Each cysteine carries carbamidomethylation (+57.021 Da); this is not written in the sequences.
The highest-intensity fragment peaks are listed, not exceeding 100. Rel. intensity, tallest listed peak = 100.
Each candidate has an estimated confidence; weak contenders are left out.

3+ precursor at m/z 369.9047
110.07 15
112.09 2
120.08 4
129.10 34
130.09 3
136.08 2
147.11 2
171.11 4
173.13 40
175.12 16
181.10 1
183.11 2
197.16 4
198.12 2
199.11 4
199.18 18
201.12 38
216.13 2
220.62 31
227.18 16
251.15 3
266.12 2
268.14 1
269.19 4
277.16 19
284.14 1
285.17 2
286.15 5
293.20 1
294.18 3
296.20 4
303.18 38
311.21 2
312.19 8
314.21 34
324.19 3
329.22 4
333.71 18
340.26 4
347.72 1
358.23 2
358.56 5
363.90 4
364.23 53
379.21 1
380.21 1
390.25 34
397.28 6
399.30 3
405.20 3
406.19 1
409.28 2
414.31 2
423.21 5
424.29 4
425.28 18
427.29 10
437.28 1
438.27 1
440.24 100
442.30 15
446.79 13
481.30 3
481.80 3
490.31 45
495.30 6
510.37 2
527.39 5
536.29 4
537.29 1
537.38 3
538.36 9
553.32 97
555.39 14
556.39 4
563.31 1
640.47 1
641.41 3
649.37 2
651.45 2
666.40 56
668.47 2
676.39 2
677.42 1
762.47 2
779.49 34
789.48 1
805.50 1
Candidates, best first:
- KSLLILHQR - confident
PTMs: none | Elemental formula: C50H90N16O12 | Explained intensity: 86% | Backbone bonds with an ion: 8 of 8 | Observed mass: 1106.692 Da | Order not fixed by the main ion series: none
Fragment ions:
| m/z | ion |
|---|---|
| 110.07 | H immonium |
| 112.09 | R-NH3 immonium |
| 173.13 | int. SL-CO |
| 175.12 | y1 |
| 183.11 | int. SL-H2O |
| 198.12 | b2-H2O |
| 199.11 | b2-NH3 |
| 199.18 | int. LL-CO |
| 201.12 | int. SL |
| 216.13 | b2 |
| 220.62 | y3 2+ |
| 227.18 | int. LL |
| 251.15 | int. LH |
| 266.12 | int. HQ |
| 277.16 | y4 2+ |
| 285.17 | y2-H2O |
| 286.15 | y2-NH3 |
| 296.20 | int. SLL-H2O |
| 303.18 | y2 |
| 311.21 | b3-H2O |
| 312.19 | b3-NH3 |
| 314.21 | int. SLL |
| 329.22 | b3 |
| 333.71 | y5 2+ |
| 340.26 | int. LLI |
| 363.90 | prec-H2O 3+ |
| 364.23 | prec-NH3 3+ |
| 379.21 | int. LHQ |
| 390.25 | y6 2+ |
| 414.31 | a4 |
| 423.21 | y3-NH3 |
| 424.29 | b4-H2O |
| 425.28 | b4-NH3 |
| 427.29 | int. SLLI |
| 438.27 | y7-NH3 2+ |
| 440.24 | y3 |
| 442.30 | b4 |
| 446.79 | y7 2+ |
| 481.30 | y8-H2O 2+ |
| 481.80 | y8-NH3 2+ |
| 490.31 | y8 2+ |
| 536.29 | y4-NH3 |
| 537.38 | b5-H2O |
| 538.36 | b5-NH3 |
| 553.32 | y4 |
| 640.47 | a6 |
| 666.40 | y5 |
| 668.47 | b6 |
| 762.47 | y6-NH3 |
| 779.49 | y6 |

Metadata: Sample details: run type: standard. Ion dissociation was performed by HCD. No biological sample was used; the peptides were synthesised.